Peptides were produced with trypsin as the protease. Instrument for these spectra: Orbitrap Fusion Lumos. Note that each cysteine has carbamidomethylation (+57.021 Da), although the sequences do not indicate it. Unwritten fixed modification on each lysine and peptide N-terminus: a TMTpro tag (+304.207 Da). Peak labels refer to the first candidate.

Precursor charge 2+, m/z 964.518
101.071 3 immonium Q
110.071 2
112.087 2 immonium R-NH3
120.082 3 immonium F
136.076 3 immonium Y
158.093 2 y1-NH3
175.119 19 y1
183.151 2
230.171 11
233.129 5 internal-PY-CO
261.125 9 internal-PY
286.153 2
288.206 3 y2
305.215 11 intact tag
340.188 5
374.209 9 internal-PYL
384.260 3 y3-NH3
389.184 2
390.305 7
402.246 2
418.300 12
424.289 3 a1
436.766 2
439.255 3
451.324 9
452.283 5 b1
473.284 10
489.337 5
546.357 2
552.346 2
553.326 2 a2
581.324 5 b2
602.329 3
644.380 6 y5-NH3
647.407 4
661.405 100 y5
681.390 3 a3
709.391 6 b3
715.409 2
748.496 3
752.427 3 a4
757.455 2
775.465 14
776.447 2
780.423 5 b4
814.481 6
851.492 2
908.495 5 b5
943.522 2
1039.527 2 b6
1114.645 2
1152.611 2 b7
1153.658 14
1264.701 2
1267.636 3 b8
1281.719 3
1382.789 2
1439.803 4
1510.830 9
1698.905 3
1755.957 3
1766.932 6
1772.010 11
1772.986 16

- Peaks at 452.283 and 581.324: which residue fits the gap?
  The spacing of 129.041 matches glutamate (E), whose residue mass is 129.043.

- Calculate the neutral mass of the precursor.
  1927.021 Da; that is (m/z − 1.00728) times 2.

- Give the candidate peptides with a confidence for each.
  FEQAQMLDPYLIR [0.99]

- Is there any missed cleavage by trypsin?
  There are none.

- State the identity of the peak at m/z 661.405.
  The peak at m/z 661.405 is assigned to y5, which represents the last 5 residues (PYLIR), charge 1+.

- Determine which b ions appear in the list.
  b1, b2, b3, b4, b5, b6, b7 and b8.

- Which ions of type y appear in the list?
  y1, y2 and y5.